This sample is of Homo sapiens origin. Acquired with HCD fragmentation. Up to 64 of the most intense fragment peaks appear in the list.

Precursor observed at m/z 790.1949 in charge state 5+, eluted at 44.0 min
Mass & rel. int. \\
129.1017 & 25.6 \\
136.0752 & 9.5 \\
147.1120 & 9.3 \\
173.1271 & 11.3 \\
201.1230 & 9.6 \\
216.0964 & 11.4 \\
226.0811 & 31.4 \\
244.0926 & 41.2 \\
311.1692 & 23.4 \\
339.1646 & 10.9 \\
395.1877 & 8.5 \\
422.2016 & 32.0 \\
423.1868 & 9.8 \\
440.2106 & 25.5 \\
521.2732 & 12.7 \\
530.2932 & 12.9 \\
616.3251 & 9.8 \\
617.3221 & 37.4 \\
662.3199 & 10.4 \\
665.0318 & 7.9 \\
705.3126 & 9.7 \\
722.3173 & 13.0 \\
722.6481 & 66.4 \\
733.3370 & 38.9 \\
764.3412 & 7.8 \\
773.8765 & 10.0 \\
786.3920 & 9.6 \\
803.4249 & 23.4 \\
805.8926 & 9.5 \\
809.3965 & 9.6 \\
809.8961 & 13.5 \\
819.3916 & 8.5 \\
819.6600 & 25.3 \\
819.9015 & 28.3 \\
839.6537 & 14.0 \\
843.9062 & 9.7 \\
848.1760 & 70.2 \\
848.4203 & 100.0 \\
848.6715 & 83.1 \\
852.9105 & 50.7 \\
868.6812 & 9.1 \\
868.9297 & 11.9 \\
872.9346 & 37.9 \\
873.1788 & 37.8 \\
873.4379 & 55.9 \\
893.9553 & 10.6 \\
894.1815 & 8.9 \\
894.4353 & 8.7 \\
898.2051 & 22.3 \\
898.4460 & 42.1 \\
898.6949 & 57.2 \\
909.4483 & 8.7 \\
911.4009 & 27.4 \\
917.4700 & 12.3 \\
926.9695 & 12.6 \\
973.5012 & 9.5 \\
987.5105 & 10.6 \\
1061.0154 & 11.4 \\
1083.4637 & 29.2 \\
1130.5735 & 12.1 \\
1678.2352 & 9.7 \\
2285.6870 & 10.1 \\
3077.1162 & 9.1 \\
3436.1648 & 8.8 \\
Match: ENLTVNGGGWNEKSVKLSSQISAGEEKWNSVSPASAGK at M+1 (confidence 0.40) or ENLTVN(+0.98)GGGWNEKSVKLSSQISAGEEKWNSVSPASAGK (confidence 0.35) or ENLTVNGGGWNEKSVKLSSQ(+0.98)ISAGEEKWNSVSPASAGK (confidence 0.10) or anything else (confidence 0.15)
Taxon: Homo sapiens
Precursor neutral mass: 3945.938 Da (M+1 peak)
Assigned peaks for the first candidate:
ion	m/z
b16-H2O 2+	848.4203
y17 2+	852.9105
b2	244.0926
y7	617.3221
b2-H2O	226.0811
y1-H2O	129.1017
b4-H2O	440.2106
y9	803.4249
y16 2+ M+1	809.8961
y6	530.2932
y10	917.4700
y33 3+	1130.5735
a2	216.0964
b3-H2O	339.1646
y15 2+	773.8765
y12 2+	616.3251
y17-H2O 2+	843.9062
y16 2+	809.3965
prec-H2O 5+	786.3920
y1	147.1120
y18 2+	909.4483